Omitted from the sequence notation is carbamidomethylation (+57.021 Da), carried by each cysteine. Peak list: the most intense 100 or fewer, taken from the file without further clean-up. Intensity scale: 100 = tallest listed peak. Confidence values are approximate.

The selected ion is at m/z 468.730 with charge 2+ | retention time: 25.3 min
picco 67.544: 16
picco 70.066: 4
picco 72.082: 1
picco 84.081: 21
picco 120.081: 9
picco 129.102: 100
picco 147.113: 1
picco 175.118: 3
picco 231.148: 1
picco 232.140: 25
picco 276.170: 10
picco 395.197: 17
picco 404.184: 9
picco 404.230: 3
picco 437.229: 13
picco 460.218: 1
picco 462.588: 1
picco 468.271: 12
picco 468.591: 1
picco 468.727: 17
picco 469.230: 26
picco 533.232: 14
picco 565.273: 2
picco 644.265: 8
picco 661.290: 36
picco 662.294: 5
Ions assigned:
175.12: y1 +R
232.14: y2 +G
404.18: y4 +GN(deam)
533.23: y5 +E
661.29: y6 +Q
395.20: y7++ +K
276.17: b2 +FK
404.23: b3 +Q
644.27: y6-NH3
460.22: precursor-NH3++
468.73: precursor++
84.08: immonium K-NH3
120.08: immonium F
662.29: y6 isotope
Top candidate: FKQEGN(deam)GR
How sure: 0.98
Mods: deamidation on N6 | Chemical formula: C39H61N13O14 | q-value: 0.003 | From protein: Glyceraldehyde-3-phosphate dehydrogenase (gapB, Q88KZ0) | Residues: 105-112 | Measured neutral mass: 935.445 Da | Order taken from the database: G5-N6

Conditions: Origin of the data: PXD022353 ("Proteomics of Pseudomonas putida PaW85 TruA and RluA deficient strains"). The sample material stems from Pseudomonas putida KT2440. Sample conditions: strain: PaW85 (KT2440 isogenic); material: whole cells; genotype: truA deletion; medium: M9 glucose + casamino acids; time: mid-log phase. Protease for the digest: trypsin. Spectrometer: LTQ Orbitrap XL.